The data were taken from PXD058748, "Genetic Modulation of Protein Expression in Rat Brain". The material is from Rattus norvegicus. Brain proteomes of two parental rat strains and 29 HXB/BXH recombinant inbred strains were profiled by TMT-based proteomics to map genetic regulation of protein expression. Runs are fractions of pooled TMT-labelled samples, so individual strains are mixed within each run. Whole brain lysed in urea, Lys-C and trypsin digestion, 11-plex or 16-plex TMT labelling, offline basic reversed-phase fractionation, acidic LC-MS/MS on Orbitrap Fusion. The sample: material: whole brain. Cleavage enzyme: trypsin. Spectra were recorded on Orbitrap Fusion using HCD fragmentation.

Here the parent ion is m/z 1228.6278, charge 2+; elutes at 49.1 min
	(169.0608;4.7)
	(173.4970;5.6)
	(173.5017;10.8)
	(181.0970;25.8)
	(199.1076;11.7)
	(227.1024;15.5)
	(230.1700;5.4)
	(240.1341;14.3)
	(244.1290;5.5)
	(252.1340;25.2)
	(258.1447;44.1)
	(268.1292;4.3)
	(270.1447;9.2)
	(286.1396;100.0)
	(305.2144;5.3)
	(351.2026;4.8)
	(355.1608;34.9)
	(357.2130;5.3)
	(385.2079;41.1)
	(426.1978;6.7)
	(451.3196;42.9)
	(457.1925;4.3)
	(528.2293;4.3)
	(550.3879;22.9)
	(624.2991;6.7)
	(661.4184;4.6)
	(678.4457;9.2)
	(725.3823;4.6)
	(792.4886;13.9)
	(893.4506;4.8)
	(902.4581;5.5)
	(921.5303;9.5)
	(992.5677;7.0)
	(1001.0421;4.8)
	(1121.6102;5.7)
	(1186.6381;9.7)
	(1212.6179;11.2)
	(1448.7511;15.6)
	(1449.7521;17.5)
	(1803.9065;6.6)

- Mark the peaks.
  y(1) +K(tmtpro) = 451.3196; y(2) +V = 550.3879; y(3) +Q = 678.4457; y(4) +N = 792.4886; y(5) +E = 921.5303; y(6) +A = 992.5677; y(7) +E = 1121.6102; y(10) +PTE = 1448.7511; b(3) +(ac)-SGV = 286.1396; b(4) +V = 385.2079; y(3)-NH3 = 661.4184; y(13)-NH3^2+ = 893.4506; b(2)-H2O = 169.0608; b(3)-H2O = 268.1292; a(3) = 258.1447; a(4) = 357.2130; int. PT-H2O = 181.0970; int. PT = 199.1076; int. PE = 227.1024; int. PTA-H2O = 252.1340; int. PTA = 270.1447; int. PEQ = 355.1608; int. APEQ = 426.1978; int. PTEE = 457.1925; int. PTEEA = 528.2293; int. PTAPEQ = 624.2991; intact tag = 305.2144; y(10) isotope = 1449.7521

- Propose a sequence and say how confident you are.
  (ac)-SGVVPTAPEQPTEEAENQVK(tmtpro)
Chance of being right: 99%

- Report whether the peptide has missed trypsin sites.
  The peptide contains none.